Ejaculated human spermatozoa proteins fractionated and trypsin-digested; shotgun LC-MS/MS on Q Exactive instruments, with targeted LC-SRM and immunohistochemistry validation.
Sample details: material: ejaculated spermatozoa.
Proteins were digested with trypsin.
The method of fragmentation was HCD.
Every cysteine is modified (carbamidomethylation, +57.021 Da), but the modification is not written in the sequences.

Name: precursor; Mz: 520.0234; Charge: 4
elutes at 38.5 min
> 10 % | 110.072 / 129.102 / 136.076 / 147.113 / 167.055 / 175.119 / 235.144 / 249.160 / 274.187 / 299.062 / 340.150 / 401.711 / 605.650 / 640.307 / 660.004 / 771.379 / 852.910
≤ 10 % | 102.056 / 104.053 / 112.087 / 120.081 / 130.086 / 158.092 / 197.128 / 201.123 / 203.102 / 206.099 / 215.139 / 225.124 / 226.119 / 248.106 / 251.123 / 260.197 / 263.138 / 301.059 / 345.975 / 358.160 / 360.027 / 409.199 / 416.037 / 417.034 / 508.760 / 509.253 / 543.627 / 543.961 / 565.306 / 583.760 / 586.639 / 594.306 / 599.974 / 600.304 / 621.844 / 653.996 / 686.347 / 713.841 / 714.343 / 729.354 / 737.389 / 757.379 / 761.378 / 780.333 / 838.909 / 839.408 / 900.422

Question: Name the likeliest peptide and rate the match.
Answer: VYGERTELLVDRENEVR, 99%

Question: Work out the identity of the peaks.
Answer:
175.119	y1
274.187	y2
401.711	y6++
508.760	y8++
565.306	y9++
621.844	y10++
543.627	y13+++
586.639	y14+++
605.650	y15+++
660.004	y16+++
263.138	b2
158.092	y1-NH3
900.422	y7-NH3
409.199	b7-H2O++
235.144	a2
102.056	immonium E
112.087	immonium R-NH3
136.076	immonium Y
543.961	y13+++ iso1

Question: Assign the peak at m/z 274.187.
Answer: m/z 274.187, ion y2, the last 2 residues (VR), charge 1+.

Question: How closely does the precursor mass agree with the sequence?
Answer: Compared with the calculated m/z (520.0223), the error amounts to +2.2 ppm.

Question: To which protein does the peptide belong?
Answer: Ethanolamine kinase 2 (ETNK2, Q9NVF9), residues 113 to 129.